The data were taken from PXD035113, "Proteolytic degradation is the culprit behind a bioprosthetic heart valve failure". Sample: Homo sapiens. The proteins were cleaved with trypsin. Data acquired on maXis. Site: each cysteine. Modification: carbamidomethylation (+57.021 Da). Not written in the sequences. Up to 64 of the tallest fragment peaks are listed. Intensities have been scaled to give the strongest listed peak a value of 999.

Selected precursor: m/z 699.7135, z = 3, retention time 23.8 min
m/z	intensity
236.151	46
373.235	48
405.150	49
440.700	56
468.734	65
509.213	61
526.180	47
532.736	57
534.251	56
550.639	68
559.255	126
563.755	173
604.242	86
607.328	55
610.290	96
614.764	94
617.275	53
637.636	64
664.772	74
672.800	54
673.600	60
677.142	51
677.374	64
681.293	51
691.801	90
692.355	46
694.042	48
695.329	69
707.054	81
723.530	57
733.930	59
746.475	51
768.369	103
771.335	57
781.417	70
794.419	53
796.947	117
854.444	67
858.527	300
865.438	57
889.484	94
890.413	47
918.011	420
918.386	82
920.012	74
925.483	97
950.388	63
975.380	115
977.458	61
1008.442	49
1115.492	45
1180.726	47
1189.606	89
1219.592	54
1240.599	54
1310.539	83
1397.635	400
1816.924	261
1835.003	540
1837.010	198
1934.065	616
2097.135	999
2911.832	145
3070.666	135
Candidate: YVGGQEHFAHLLILRDTK (confidence 0.99)
Calculated monoisotopic mass: 2096.1167 Da
Precursor mass error: +0.9 ppm
Backbone bonds with an ion: 9 of 17
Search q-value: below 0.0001
From protein: Alpha-1-acid glycoprotein 1 (ORM1, P02763)
Location: 109-126
Species: Homo sapiens
Observed mass: 2096.119 Da
Peak annotations: 373.235 -> y6²⁺, 858.527 -> y7, 796.947 -> y13²⁺, 889.484 -> y15²⁺, 1835.003 -> y16, 918.011 -> y16²⁺, 1934.065 -> y17, 771.335 -> b7, 563.755 -> b10²⁺, 925.483 -> b16²⁺, 781.417 -> b14-NH3²⁺, 694.042 -> precursor-NH3³⁺